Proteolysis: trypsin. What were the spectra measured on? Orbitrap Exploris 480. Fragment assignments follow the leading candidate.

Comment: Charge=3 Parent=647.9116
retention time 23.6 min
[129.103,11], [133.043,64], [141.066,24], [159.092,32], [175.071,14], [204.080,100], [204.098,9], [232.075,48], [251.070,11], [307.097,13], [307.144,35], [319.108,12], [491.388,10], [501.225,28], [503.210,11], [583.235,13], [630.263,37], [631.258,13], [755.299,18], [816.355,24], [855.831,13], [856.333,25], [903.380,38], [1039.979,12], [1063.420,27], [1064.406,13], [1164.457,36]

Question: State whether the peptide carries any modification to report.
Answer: Yes. The peptide carries the following: carbamidomethylation on C1, carbamidomethylation on C10 and carbamidomethylation on C16.

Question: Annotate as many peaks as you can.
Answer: 129.103 = y1-H2O; 133.043 = a1; 159.092 = imm(W); 204.080 = a2; 232.075 = b2; 307.144 = y2; 319.108 = b3; 501.225 = y4; 630.263 = y5; 816.355 = y6; 855.831 = y15^2; 856.333 = y15^2 iso1; 903.380 = y7; 1063.420 = y8; 1164.457 = y9

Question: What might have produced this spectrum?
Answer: C(+57.02)ASDGSAETC(+57.02)SWEGHC(+57.02)K
P(correct): 0.99

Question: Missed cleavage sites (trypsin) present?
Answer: Missed sites: 0.

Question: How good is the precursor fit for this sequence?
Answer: The error is +2.2 ppm relative to the theoretical m/z of 647.9102.